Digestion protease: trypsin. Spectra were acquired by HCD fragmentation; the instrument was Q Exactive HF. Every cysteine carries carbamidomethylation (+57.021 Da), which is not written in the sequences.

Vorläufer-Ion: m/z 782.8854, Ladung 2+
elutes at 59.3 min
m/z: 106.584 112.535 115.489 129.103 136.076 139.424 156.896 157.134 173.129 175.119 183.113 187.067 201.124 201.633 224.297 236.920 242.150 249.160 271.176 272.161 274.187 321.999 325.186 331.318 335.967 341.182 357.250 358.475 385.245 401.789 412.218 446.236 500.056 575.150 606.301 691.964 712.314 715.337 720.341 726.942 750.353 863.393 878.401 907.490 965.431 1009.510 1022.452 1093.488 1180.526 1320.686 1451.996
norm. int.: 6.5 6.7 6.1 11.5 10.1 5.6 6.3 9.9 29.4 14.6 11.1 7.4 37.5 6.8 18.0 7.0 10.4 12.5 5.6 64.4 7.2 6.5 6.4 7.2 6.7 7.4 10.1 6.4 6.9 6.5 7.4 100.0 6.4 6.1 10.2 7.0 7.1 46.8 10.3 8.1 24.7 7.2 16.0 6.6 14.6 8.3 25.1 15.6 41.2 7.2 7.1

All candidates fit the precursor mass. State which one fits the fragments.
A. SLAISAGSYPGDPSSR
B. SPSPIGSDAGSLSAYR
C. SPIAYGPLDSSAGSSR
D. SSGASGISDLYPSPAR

A

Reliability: near certain
Marked peaks: 175.119 y1 | 446.236 y4 | 715.337 y7 | 878.401 y8 | 965.431 y9 | 1022.452 y10 | 1093.488 y11 | 1180.526 y12 | 201.124 b2 | 272.161 b3 | 385.245 b4 | 183.113 b2-H2O | 173.129 a2 | 357.250 a4 | 136.076 Imm-Y